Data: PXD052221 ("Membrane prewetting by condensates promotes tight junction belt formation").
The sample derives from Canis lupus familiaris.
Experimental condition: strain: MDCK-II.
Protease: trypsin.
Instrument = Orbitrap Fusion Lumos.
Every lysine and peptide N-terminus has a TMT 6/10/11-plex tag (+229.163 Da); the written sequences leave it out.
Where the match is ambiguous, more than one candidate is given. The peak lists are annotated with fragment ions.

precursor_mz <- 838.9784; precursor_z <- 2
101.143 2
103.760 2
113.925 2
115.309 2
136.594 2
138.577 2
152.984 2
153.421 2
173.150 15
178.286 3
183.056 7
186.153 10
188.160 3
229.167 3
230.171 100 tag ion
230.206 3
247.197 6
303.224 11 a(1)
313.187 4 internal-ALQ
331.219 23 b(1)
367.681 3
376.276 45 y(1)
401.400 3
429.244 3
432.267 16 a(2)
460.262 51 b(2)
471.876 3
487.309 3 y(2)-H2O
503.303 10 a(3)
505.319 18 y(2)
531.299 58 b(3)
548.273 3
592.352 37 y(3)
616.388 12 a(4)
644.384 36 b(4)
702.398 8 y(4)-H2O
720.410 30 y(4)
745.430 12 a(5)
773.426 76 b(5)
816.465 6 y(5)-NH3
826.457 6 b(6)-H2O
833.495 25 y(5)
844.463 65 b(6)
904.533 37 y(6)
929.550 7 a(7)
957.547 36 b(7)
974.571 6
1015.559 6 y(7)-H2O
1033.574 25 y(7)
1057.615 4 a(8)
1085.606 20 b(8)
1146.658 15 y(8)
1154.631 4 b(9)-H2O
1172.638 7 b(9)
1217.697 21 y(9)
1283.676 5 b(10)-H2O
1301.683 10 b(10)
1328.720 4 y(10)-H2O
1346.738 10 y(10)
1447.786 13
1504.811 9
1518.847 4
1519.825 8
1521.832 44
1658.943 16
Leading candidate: TEALEALQSEK
Conf.: 99%
Modifications: only the fixed ones
Matched intensity: 83%
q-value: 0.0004
Source protein: Golgin subfamily A member 5 (GOLGA5, A0A8C0T1M1)
Measured neutral mass: 1675.942 Da
Residues whose order the peaks leave open: none